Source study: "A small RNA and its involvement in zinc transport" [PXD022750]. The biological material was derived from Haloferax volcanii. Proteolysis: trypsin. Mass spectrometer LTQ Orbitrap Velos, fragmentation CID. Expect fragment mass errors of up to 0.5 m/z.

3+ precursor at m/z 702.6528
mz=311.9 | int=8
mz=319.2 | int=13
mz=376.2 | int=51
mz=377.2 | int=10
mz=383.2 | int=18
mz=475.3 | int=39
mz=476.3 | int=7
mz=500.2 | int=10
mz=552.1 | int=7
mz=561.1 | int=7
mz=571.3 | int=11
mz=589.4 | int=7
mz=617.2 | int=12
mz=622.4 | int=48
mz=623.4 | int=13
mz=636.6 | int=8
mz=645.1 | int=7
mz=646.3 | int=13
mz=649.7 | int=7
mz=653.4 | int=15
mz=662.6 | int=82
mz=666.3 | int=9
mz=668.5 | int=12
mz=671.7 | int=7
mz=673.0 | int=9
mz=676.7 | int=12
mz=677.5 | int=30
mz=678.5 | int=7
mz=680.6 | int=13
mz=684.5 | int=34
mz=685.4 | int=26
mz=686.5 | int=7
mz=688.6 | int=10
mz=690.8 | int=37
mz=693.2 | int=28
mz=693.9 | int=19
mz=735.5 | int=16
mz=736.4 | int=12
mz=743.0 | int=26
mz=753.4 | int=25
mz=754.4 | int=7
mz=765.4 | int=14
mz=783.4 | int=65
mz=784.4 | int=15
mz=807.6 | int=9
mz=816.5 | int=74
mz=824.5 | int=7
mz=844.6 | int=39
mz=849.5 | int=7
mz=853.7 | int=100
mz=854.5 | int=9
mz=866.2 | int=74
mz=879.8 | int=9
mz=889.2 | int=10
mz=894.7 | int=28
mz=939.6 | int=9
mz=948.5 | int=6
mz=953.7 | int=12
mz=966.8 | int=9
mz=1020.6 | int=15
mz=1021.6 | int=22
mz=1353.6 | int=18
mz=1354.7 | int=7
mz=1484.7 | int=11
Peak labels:
- 319.2: y3 +GSR
- 376.2: y4 +G
- 475.3: y5 +V
- 622.4: y6 +F
- 311.9: y6^2
- 753.4: y7 +M
- 824.5: y8 +A
- 939.6: y9 +D
- 662.6: y13^2
- 853.7: y17^2
- 889.2: y18^2 +A
- 953.7: y19^2 +E
- 783.4: b8
- 1353.6: b14
- 677.5: b14^2
- 1484.7: b15 +M
- 743.0: b15^2
- 816.5: b16^2 +F
- 866.2: b17^2 +V
- 894.7: b18^2 +G
- 966.8: b20^2 +GS
- 735.5: y7-H2O
- 653.4: y13-H2O^2
- 844.6: y17-H2O^2
- 383.2: b4-H2O
- 765.4: b8-H2O
- 668.5: b14-H2O^2
- 807.6: b16-H2O^2
- 377.2: y4 iso1
- 476.3: y5 iso1
- 623.4: y6 iso1
- 754.4: y7 iso1
- 784.4: b8 iso1
- 1354.7: b14 iso1
Best hit: EAEAPDGLPTDADAMFVGGSR
Probability: 0.99
Runners-up: none close
Mods: none
Error: -0.3 ppm
Protein match: Probable cobalt-precorrin-6B C(15)-methyltransferase (decarboxylating) (cbiT, A0A384L292)
Location: 86-106
Species: Haloferax volcanii
Neutral mass: 2104.937 Da
Order not fixed by the main ion series: E1-A2, P5-L8, P9-A12, G19-S20